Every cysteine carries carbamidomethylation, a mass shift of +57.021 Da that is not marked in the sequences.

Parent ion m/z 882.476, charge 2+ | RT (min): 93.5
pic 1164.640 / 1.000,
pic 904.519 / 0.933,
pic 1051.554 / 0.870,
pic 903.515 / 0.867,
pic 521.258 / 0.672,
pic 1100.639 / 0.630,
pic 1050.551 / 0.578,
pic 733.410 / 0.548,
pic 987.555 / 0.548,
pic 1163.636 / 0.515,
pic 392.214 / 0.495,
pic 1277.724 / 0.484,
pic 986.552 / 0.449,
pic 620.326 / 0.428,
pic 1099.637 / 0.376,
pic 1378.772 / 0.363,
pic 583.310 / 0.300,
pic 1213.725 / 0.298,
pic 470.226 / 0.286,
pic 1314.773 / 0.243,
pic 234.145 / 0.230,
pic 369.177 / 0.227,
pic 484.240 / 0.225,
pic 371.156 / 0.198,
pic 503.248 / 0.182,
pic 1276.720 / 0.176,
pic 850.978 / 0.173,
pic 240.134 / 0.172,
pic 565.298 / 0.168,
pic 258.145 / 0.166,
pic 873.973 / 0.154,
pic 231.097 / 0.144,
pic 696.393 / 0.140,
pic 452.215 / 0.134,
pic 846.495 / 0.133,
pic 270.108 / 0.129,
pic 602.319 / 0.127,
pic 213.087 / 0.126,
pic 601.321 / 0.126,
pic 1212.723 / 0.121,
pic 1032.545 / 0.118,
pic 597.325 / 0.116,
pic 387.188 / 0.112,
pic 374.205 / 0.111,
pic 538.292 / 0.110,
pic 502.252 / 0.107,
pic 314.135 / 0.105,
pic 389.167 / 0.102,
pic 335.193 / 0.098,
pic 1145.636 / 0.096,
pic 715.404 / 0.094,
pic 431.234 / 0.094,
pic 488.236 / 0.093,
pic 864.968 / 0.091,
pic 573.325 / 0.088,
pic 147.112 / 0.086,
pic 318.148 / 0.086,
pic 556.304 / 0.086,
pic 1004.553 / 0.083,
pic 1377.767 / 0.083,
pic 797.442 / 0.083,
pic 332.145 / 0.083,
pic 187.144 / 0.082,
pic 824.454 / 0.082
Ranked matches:
1. VGTETLLM(ox)GILVEGTSK	99%
PTMs: oxidation on M8
Calculated mass: 1762.9387 Da
Bonds covered: 14 of 16
Protein match: Clp R domain-containing protein (KIW84_013161, A0A9D5BJM7)
Stretches of unproven order: V1-T3
Interpreted peaks:
y(1)	147.112
TE-18 internal	213.087
TE internal	231.097
y(2)	234.145
b(3)-18	240.134
b(3)	258.145
TET-18 internal	314.135
LM(ox)G internal	318.148
TET internal	332.145
y(3)	335.193
b(4)-18	369.177
y(4)-18	374.205
b(4)	387.188
GTET internal	389.167
y(4)	392.214
LLM(ox)G internal	431.234
b(5)-18	470.226
b(5)	488.236
y(5)-18	503.248
y(5)	521.258
a(6)	573.325
b(6)-18	583.310
b(6)	601.321
y(6)-18	602.319
y(6)	620.326
b(7)-18	696.393
y(7)-18	715.404
y(7)	733.410
b(8)-64	797.442
y(8)	846.495
prec-17(2+)	873.973
y(9)	903.515
y(9) iso1	904.519
y(10)-64	986.552
y(10)-64 iso1	987.555
y(10)-18	1032.545
y(10)	1050.551
y(11)-64	1099.637
y(11)	1163.636
y(12)-64	1212.723
y(12)	1276.720
y(13)	1377.767

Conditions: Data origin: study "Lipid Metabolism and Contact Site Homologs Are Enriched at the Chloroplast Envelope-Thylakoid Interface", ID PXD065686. Derived from Lathyrus oleraceus. Conditions of this sample: material: chloroplast membrane fraction; extract: sucrose gradient membrane fraction, in-gel tryptic digest. Digestion enzyme: trypsin. MS instrument: Orbitrap Eclipse.